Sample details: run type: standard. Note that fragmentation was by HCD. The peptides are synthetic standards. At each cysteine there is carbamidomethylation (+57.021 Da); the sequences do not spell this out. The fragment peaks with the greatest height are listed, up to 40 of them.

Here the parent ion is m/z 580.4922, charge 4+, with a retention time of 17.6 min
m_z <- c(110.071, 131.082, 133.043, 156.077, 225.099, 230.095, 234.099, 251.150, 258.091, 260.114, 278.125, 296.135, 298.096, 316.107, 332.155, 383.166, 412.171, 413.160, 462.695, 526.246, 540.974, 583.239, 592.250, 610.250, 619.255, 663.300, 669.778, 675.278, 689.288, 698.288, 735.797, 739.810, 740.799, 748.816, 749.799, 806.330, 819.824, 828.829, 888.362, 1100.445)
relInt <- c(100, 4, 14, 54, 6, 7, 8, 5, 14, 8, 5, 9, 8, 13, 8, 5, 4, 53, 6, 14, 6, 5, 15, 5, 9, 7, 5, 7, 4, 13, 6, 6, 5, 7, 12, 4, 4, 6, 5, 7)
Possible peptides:
1. GTHSCGPRESGGPDTCHLPCH [99%]
Mods: only the fixed ones; Formula: C91H139N33O33S3; Theoretical neutral mass: 2317.9375 Da; Precursor mass error: +0.9 ppm; Explained intensity: 85%
Annotation: y1 +H (156.077); y2 +C (316.107); y3 +P (413.160); y4 +L (526.246); y5 +H (663.300); y5++ (332.155); y6++ +C (412.171); y7++ +T (462.695); y18+++ (675.278); y19++++ +H (540.974); b3 +GTH (296.135); b4 +S (383.166); b12++ (592.250); b14++ +PD (698.288); b15++ +T (748.816); b16++ +C (828.829); y2-H2O (298.096); b3-H2O (278.125); b12-H2O++ (583.239); b14-H2O++ (689.288); b15-H2O++ (739.810); b16-H2O++ (819.824); a2 (131.082); internal HS (225.099); internal PC-CO (230.095); internal HL (251.150); internal PC (258.091); H immonium (110.071); C(cam) immonium (133.043)